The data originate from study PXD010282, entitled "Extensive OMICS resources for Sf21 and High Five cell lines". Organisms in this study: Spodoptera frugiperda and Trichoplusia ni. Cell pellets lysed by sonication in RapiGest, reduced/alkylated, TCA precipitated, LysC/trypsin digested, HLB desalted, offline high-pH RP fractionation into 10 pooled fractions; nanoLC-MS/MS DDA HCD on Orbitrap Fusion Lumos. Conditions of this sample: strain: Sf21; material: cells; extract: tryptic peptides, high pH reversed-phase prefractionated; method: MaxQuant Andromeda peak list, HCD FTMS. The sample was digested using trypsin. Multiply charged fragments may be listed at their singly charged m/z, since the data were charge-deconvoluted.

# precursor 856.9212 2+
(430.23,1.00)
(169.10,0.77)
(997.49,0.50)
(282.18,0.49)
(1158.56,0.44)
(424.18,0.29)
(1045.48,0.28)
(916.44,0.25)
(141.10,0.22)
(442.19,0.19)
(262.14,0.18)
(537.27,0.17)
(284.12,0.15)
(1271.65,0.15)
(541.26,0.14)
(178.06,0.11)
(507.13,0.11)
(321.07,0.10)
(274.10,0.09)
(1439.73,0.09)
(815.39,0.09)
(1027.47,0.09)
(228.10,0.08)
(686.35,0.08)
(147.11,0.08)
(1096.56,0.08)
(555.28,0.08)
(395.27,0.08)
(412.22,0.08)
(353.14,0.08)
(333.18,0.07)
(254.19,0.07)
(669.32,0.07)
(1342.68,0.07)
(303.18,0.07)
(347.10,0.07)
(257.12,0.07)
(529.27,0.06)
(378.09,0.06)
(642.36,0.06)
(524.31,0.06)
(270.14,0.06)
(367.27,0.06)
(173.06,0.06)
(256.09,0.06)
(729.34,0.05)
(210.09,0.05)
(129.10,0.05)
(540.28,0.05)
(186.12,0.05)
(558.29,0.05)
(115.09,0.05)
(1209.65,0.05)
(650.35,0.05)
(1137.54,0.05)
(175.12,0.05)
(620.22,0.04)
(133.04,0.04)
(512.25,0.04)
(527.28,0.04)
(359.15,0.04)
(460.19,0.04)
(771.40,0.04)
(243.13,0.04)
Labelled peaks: y1 +K = 147.11; y2 +D = 262.14; y3 +A = 333.18; y4 +P = 430.23; y5 +Q = 558.29; y6 +Q = 686.35; y7 +E = 815.39; y8 +T = 916.44; y9 +E = 1045.48; y10 +L = 1158.56; y11 +I = 1271.65; y12 +A = 1342.68; y13 +P = 1439.73; b2 +N(deam)G = 173.06; b3 +T = 274.10; b5 +PA = 442.19; b6 +I = 555.28; y1-H2O = 129.10; y4-H2O = 412.22; y5-H2O = 540.28; y5-NH3 = 541.26; y6-NH3 = 669.32; y9-H2O = 1027.47; b3-H2O = 256.09; b4-H2O = 353.14; b5-H2O = 424.18; b6-H2O = 537.27; b7-H2O = 650.35; b11-H2O = 1137.54; a6 = 527.28; int. PA-CO = 141.10; int. PA = 169.10; int. LE = 243.13; int. QQ = 257.12; int. TPA = 270.14; int. PAI = 282.18; int. PAD = 284.12; int. TEQ = 359.15; int. PAIL = 395.27; int. PAILE = 524.31
Peptide: N(deam)GTPAILETEQQPADK, high
Elemental formula: C72H117N19O29 | Precursor error: +0.8 ppm | Explained intensity: 77% | Cleavages seen: 14 of 15